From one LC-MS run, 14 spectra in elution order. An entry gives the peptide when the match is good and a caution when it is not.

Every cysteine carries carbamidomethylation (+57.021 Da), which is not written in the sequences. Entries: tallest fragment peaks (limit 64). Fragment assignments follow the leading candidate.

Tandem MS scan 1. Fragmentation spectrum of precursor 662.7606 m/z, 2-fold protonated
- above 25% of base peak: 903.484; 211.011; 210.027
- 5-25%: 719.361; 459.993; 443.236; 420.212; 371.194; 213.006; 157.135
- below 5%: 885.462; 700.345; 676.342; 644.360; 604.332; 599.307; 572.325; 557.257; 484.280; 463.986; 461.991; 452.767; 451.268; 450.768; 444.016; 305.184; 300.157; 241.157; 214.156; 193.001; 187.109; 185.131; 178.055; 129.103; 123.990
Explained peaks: none
Best candidate: no confident match

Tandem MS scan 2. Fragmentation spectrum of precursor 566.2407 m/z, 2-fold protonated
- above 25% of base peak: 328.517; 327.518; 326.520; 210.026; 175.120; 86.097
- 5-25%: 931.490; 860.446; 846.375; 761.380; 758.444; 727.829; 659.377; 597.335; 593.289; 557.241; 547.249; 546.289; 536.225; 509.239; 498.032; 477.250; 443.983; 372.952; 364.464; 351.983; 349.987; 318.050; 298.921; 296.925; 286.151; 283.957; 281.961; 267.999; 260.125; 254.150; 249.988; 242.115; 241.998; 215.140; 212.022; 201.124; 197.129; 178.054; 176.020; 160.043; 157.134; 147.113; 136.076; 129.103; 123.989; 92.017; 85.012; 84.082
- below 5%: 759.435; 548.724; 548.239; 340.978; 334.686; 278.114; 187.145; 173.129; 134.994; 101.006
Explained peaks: none
Best candidate: no reliable match

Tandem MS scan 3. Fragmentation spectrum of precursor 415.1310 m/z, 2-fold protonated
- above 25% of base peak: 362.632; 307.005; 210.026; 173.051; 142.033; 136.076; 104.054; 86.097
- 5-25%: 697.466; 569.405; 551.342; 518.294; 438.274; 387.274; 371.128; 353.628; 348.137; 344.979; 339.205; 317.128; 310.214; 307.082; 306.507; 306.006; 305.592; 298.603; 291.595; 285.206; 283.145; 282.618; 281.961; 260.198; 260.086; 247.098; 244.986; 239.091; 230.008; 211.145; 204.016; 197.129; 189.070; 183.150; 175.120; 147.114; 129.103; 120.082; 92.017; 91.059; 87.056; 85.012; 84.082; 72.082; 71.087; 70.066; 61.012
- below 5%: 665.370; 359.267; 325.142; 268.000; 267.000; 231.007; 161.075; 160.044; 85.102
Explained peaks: none
Best candidate: none found

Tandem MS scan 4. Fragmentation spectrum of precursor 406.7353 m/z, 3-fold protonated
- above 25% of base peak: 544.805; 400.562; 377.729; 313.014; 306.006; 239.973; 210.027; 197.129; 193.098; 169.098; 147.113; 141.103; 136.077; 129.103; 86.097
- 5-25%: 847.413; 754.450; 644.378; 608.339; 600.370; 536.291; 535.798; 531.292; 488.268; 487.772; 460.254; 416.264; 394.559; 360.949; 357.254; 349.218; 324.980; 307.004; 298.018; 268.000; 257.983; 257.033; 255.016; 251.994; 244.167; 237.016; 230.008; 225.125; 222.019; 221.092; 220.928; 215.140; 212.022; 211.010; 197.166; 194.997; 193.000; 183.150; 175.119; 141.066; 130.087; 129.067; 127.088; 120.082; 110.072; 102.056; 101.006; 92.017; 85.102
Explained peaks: none
Best candidate: unassigned

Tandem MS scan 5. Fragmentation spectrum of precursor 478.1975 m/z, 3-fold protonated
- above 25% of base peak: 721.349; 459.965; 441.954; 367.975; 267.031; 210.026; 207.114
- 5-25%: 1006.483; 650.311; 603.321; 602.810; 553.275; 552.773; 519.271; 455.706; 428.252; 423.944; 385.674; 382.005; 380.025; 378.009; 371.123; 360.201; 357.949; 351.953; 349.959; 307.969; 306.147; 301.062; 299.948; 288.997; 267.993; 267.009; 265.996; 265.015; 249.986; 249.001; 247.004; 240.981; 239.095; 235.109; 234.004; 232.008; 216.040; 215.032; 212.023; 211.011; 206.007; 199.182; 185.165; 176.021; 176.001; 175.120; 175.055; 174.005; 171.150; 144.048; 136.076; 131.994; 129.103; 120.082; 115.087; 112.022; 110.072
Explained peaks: none
Best candidate: no confident match

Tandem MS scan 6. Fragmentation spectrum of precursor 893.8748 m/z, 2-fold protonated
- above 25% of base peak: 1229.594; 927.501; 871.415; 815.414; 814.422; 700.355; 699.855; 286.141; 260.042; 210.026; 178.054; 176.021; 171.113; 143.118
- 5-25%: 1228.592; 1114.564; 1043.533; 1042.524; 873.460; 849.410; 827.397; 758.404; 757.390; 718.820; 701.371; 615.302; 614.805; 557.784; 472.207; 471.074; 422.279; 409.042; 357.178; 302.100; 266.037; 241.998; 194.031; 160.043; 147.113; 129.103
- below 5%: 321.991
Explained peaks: none
Best candidate: no confident match

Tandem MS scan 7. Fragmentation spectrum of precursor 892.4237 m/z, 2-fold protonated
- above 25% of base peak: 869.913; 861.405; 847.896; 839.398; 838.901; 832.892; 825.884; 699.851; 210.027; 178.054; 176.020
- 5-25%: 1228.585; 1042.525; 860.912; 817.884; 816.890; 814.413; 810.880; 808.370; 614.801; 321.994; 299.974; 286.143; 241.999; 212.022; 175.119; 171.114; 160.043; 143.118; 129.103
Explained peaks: none
Best candidate: unknown

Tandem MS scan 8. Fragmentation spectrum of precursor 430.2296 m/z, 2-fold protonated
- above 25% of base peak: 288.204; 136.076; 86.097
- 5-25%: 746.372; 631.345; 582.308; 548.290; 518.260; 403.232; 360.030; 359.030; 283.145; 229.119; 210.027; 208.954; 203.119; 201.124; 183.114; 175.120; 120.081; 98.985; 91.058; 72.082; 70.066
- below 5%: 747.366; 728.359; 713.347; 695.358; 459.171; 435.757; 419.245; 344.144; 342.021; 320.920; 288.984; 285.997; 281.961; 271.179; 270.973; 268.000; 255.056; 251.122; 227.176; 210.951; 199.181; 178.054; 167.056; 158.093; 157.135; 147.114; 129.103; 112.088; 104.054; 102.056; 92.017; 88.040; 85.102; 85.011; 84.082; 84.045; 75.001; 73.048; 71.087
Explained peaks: L/I immonium at 86.097, y2+ at 288.204, y5+ at 631.345, a2+ at 201.124, b2+ at 229.119, y6+ at 746.372, y1+ at 175.120, y4+ at 518.260, y3+ at 403.232, y4-NH3++ at 251.122, y1-NH3+ at 158.093, y2-NH3+ at 271.179, R-NH3 immonium at 112.088, y6-H2O+ at 728.359, D immonium at 88.040, int(DLDD) at 459.171, int(DLD) at 344.144
Best candidate: LDLDDIR 0.95
Formula: C36H62N10O14; Precursor mass error: -0.1 ppm; Share of listed intensity explained: 50%; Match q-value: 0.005

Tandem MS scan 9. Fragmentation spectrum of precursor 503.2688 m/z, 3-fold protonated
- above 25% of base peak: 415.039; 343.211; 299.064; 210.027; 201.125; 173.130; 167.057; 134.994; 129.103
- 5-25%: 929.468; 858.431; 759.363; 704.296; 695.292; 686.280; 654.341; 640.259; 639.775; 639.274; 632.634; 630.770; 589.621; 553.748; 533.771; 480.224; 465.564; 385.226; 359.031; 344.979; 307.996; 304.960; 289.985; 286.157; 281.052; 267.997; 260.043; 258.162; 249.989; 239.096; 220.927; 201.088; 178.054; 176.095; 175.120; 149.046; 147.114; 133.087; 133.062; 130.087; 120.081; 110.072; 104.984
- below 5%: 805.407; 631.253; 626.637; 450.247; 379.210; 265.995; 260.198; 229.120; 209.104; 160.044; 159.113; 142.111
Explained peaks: a2+ at 173.130, y3+ at 343.211, b2+ at 201.125, H immonium at 110.072, y9+ at 929.468, y13++ at 654.341, y1+ at 175.120, y10++ at 533.771, y7+ at 759.363, y8+ at 858.431
Best candidate: SLGALHAVSDVDPAR 0.75; anything else 0.25

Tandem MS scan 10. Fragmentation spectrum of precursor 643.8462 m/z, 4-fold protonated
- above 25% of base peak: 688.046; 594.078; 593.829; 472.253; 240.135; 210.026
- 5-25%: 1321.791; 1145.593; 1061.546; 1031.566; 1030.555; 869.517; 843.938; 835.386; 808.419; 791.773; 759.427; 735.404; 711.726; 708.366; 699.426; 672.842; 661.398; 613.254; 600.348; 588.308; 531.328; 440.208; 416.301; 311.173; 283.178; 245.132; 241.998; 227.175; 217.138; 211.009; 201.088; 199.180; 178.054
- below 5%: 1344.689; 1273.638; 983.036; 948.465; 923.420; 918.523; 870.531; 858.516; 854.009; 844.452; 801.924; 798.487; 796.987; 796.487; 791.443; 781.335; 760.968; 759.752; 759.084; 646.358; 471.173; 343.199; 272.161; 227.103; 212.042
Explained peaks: none
Best candidate: unassigned

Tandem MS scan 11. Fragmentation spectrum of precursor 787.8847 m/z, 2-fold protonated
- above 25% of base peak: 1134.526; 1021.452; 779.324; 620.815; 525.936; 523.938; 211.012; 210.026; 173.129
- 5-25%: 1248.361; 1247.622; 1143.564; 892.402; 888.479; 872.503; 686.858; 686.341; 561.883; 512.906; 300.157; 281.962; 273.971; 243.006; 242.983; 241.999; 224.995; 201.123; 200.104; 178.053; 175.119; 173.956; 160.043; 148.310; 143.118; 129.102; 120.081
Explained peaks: y10+ at 1134.526, y9+ at 1021.452, y7+ at 779.324, y8+ at 892.402, y1+ at 175.119, b3+ at 200.104, y11+ at 1247.622
Best candidate: GAAQLLELSASDEDR 0.98
Formula: C64H107N19O27; Precursor mass error: -2.2 ppm; Share of listed intensity explained: 22%; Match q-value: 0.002

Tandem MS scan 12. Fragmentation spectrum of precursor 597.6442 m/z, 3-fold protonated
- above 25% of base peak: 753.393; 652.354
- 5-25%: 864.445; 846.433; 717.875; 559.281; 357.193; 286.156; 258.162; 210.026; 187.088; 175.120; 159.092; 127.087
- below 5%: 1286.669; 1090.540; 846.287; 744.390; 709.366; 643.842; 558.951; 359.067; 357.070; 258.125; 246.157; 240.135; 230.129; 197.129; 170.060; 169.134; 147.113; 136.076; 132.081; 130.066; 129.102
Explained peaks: y13++ at 753.393, y11++ at 652.354, y12++ at 717.875, b2+ at 286.156, y14++ at 846.433, a2+ at 258.162, b3+ at 357.193, y7+ at 864.445, y1+ at 175.120, W immonium at 159.092, y11-NH3++ at 643.842, int(WA) at 258.125, int(PV-CO) at 169.134, int(PV) at 197.129, Y immonium at 136.076, y11-NH3+ at 1286.669, y12-NH3++ at 709.366, y13-H2O++ at 744.390, y2+ at 246.157, int(WA-CO) at 230.129
Best candidate: VWAMPVSRPYMLNAR 0.95
Formula: C81H127N23O19S2; Precursor mass error: -0.7 ppm; Share of listed intensity explained: 79%; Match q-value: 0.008

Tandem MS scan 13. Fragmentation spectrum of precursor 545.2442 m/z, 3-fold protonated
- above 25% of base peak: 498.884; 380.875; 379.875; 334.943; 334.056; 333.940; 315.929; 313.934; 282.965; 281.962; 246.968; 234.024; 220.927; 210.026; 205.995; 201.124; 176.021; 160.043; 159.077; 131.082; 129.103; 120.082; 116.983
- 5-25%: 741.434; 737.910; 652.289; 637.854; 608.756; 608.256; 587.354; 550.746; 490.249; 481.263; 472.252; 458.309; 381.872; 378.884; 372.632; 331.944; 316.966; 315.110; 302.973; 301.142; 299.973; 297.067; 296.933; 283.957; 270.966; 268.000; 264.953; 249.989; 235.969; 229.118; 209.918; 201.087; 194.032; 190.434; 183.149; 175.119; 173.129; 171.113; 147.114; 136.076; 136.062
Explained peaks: none
Best candidate: no peptide assigned

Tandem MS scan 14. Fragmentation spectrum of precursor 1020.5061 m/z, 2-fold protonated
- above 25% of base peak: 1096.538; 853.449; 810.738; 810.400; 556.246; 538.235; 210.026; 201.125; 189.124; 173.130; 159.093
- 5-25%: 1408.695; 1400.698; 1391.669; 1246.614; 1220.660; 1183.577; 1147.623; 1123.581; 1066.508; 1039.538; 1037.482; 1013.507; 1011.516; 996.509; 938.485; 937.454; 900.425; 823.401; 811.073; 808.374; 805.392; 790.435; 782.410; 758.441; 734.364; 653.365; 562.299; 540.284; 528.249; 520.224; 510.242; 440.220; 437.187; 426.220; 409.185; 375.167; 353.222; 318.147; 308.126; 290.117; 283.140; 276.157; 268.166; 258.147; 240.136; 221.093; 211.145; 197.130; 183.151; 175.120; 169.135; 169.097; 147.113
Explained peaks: W immonium at 159.093, b5+ at 556.246, b5-H2O+ at 538.235, y2+ at 189.124, int(PVASNA) at 540.284, b14+ at 1408.695, y3+ at 276.157, y3-H2O+ at 258.147, b8-H2O+ at 805.392, b2+ at 221.093, b8+ at 823.401, int(PVA) at 268.166, b3-H2O+ at 290.117, b14-NH3+ at 1391.669, prec-H2O++ at 1011.516, b3+ at 308.126, a5+ at 528.249, b4-H2O+ at 437.187
Best candidate: GYSFTPVASNAIEAWGLSLG 0.90
Formula: C94H138N22O29; Precursor mass error: -1.2 ppm; Share of listed intensity explained: 32%; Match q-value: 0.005

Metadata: Cleaved with trypsin. Data were collected on Q Exactive.